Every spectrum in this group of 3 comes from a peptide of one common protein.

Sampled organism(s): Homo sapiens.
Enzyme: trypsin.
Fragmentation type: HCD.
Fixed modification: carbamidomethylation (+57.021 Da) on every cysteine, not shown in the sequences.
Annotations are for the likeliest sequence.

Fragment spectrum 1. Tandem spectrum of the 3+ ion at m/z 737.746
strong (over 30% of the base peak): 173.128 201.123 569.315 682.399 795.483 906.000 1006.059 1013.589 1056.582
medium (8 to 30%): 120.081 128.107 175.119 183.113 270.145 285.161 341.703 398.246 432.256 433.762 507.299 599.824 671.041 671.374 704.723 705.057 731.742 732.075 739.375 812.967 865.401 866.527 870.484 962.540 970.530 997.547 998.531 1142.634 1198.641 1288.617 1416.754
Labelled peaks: y1+ +R = 175.119 | y3+ +KE = 432.256 | y4+ +H = 569.315 | y4++ = 285.161 | y5+ +I = 682.399 | y5++ = 341.703 | y6+ +L = 795.483 | y6++ = 398.246 | y7+ +A = 866.527 | y7++ = 433.762 | y8+ +F = 1013.589 | y8++ = 507.299 | y9+ +E = 1142.634 | y13++ = 812.967 | y14++ +D = 870.484 | y15++ +A = 906.000 | y16++ +I = 962.540 | y17++ +S = 1006.059 | y17+++ = 671.041 | y18++ +T = 1056.582 | y18+++ = 704.723 | b2+ +VT = 201.123 | b9+ = 970.530 | b11+ +VE = 1198.641 | b11++ = 599.824 | b13+ +FA = 1416.754 | y17-NH3++ = 997.547 | b2-H2O+ = 183.113 | b3-H2O+ = 270.145 | a2+ = 173.128 | precursor-H2O+++ = 731.742 | precursor-NH3+++ = 732.075 | F immonium = 120.081 | y17+++ M+1 = 671.374 | y18+++ M+1 = 705.057
Peptide matches:
1) VTSIADRLNVEFALIHKER	confident

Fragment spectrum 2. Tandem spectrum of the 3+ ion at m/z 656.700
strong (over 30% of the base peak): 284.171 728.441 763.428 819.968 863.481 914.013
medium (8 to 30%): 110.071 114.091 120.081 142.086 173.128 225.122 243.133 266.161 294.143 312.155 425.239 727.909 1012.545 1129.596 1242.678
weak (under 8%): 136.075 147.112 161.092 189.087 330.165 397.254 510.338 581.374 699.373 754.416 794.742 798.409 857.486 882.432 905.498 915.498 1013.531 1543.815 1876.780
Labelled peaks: y1+ +K = 147.112 | y2+ +H = 284.171 | y3+ +I = 397.254 | y4+ +L = 510.338 | y5+ +A = 581.374 | y6+ +F = 728.441 | y7+ +E = 857.486 | y12++ = 727.909 | y13++ +A = 763.428 | y14++ +I = 819.968 | y15++ +S = 863.481 | y16++ +T = 914.013 | b1+ +[Acetyl]-V = 142.086 | b2+ +T = 243.133 | b3+ +S = 330.165 | b9+ = 1012.545 | y2-H2O+ = 266.161 | y13-H2O++ = 754.416 | y16-NH3++ = 905.498 | b2-H2O+ = 225.122 | b3-H2O+ = 312.155 | b4-H2O+ = 425.239 | a1+ = 114.091 | int(TS-CO) = 161.092 | int(TS) = 189.087 | H immonium = 110.071 | F immonium = 120.081
Peptide matches:
1) [Acetyl]-VTSIADRLNVEFALIHK	confident

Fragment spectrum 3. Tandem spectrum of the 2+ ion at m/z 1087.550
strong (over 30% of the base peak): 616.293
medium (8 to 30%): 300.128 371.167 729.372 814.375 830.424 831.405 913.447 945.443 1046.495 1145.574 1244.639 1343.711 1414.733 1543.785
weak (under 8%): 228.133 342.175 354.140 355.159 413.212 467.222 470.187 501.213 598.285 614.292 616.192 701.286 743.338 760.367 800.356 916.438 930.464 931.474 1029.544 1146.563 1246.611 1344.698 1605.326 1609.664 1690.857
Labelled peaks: y5+ = 616.293 | y6+ +I = 729.372 | y7+ +T = 830.424 | y8+ +N[Deamidated] = 945.443 | y9+ +T = 1046.495 | y10+ +V = 1145.574 | y11+ +V = 1244.639 | y12+ +V = 1343.711 | y13+ +A = 1414.733 | y14+ +E = 1543.785 | y15+ +F = 1690.857 | b2+ +IN = 228.133 | b3+ +N = 342.175 | b4+ +A = 413.212 | b7+ +AFE = 760.367 | b8+ +A = 831.405 | b9+ +V = 930.464 | b10+ +V = 1029.544 | b13+ +VTN[Deamidated] = 1344.698 | y5-H2O+ = 598.285 | b5-NH3+ = 467.222 | b6-NH3+ = 614.292 | b7-NH3+ = 743.338 | b8-NH3+ = 814.375 | b9-NH3+ = 913.447 | int(NNA) = 300.128 | int(PQE) = 355.159 | int(NNAA) = 371.167 | int(PQED) = 470.187 | b9+ M+1 = 931.474
Peptide matches:
1) INNAAFEAVVVTN[Deamidated]TIPQEDK	confident

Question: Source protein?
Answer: Ribose-phosphate pyrophosphokinase 2 (PRPS2, P11908).

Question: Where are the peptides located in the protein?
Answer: VTSIADRLNVEFALIHK (178-194), VTSIADRLNVEFALIHKER (178-196), INNAAFEAVVVTNTIPQEDK (261-280).

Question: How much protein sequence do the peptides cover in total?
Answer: covered=39; length=318 residues; coverage=12%